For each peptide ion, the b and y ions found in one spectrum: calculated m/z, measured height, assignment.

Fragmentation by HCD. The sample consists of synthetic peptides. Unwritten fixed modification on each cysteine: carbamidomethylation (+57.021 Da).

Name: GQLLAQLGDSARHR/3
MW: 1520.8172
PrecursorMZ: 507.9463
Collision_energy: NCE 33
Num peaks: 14
175.119 15 y1
186.087 59 b2
299.171 18 b3
312.178 4 y2
313.678 14 y5(2+)
399.702 7 y7(2+)
456.244 10 y8(2+)
520.273 22 y9(2+)
555.792 100 y10(2+)
612.334 99 y11(2+)
626.348 7 y5
668.876 92 y12(2+)
798.397 2 y7
911.481 1 y8

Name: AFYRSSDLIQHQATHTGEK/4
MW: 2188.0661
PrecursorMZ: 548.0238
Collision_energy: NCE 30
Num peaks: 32
147.113 12 y1
219.113 13 b2
286.145 5 y5(2+)
333.177 8 y3
336.833 4 y9(3+)
372.188 1 y7(2+)
414.188 2 b7(2+)
417.214 8 y11(3+)
434.225 15 y4
436.217 2 y8(2+)
454.909 9 y12(3+)
470.730 1 b8(2+)
504.746 35 y9(2+)
568.776 11 y10(2+)
571.283 11 y5
603.306 7 y16(3+)
625.309 16 b5
657.661 100 y17(3+)
681.661 8 b18(3+)
681.860 9 y12(2+)
706.684 44 y18(3+)
723.860 4 b12(2+)
739.373 7 y13(2+)
743.368 18 y7
759.378 2 b13(2+)
809.902 2 b14(2+)
827.368 41 b7
871.427 12 y8
940.452 36 b8
1008.486 8 y9
1053.536 8 b9
1181.595 2 b10

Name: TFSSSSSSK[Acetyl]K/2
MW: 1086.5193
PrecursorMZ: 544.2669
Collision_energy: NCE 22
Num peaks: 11
147.113 7 y1
249.123 49 b2
336.155 11 b3
404.250 2 y3
423.187 5 b4
491.282 5 y4
493.743 14 y9(2+)
578.314 11 y5
665.346 24 y6
752.378 20 y7
839.411 100 y8

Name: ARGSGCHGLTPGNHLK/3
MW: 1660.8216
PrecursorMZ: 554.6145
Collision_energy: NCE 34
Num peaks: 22
147.113 13 y1
260.197 11 y2
333.190 6 y6(2+)
363.659 36 b7(2+)
392.169 100 b8(2+)
397.256 6 y3
448.711 25 b9(2+)
499.235 23 b10(2+)
568.320 4 y5
576.272 4 b12(2+)
589.251 39 b6
633.294 47 b13(2+)
665.373 43 y6
701.823 13 b14(2+)
726.310 5 b7
766.421 21 y7
783.331 5 b8
879.505 3 y8
896.416 8 b9
936.526 13 y9
997.463 8 b10
1265.580 5 b13

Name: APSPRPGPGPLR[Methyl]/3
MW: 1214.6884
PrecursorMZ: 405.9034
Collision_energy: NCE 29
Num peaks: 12
169.097 8 b2
189.135 8 y1
200.139 2 y3(2+)
302.219 2 y2
354.214 2 y7(2+)
399.271 4 y3
432.264 3 y8(2+)
456.293 4 y4
480.791 85 y9(2+)
524.307 100 y10(2+)
572.833 27 y11(2+)
707.420 11 y7

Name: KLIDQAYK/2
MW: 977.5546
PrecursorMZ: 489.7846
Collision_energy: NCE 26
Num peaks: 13
147.113 19 y1
242.186 13 b2
310.176 13 y2
355.270 7 b3
381.213 6 y3
470.297 24 b4
509.272 31 y4
598.356 3 b5
624.299 27 y5
669.393 13 b6
737.383 100 y6
832.456 18 b7
850.467 93 y7

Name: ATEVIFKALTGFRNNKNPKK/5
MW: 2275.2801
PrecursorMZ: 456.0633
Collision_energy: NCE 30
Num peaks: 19
147.113 16 y1
173.092 26 b2
372.261 44 y3
435.246 7 y11(3+)
472.941 4 y12(3+)
486.303 9 y4
496.620 5 y13(3+)
539.318 30 y14(3+)
588.341 59 y15(3+)
601.841 39 y10(2+)
626.035 39 y16(3+)
652.365 77 y11(2+)
659.058 42 y17(3+)
702.072 8 y18(3+)
708.907 40 y12(2+)
744.426 100 y13(2+)
808.473 34 y14(2+)
882.007 33 y15(2+)
938.549 9 y16(2+)

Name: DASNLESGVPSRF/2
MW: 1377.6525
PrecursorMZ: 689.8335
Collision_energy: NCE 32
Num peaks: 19
166.086 3 y1
187.071 18 b2
274.103 6 b3
322.187 2 y2
388.146 8 b4
409.219 3 y3
501.230 16 b5
506.272 100 y4
605.341 7 y5
630.273 2 b6
662.362 26 y6
749.394 63 y7
774.326 2 b8
873.395 1 b9
878.437 59 y8
991.521 17 y9
1105.564 7 y10
1192.596 4 y11
1213.581 2 b12

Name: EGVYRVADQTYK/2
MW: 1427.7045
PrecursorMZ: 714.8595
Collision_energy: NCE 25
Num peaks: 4
310.176 25 y2
539.282 75 y4
650.338 50 y11(2+)
890.437 100 b8

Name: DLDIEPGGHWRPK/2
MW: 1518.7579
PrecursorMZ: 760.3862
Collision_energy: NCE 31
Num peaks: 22
229.118 23 b2
244.166 5 y2
344.145 66 b3
400.267 5 y3
419.228 2 y7(2+)
457.229 10 b4
467.754 44 y8(2+)
532.275 4 y9(2+)
586.272 2 b5
586.346 7 y4
588.817 6 y10(2+)
638.807 1 b11(2+)
646.331 6 y11(2+)
702.873 3 y12(2+)
723.405 4 y5
780.426 3 y6
837.448 7 y7
934.501 100 y8
1063.543 22 y9
1176.627 4 y10
1276.607 2 b11
1291.654 5 y11

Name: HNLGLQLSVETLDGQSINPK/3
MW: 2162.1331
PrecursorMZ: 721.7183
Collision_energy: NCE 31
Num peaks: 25
147.113 61 y1
244.166 100 y2
252.109 27 b2
332.182 8 b6(2+)
358.208 54 y3
365.193 8 b3
388.724 10 b7(2+)
422.215 20 b4
432.240 20 b8(2+)
471.293 12 y4
535.299 49 b5
546.296 10 b10(2+)
558.325 22 y5
596.820 12 b11(2+)
663.357 80 b6
686.383 10 y6
743.405 53 y7
776.441 51 b7
858.432 78 y8
863.473 36 b8
962.542 19 b9
971.516 20 y9
1072.563 24 y10
1091.584 24 b10
1201.606 25 y11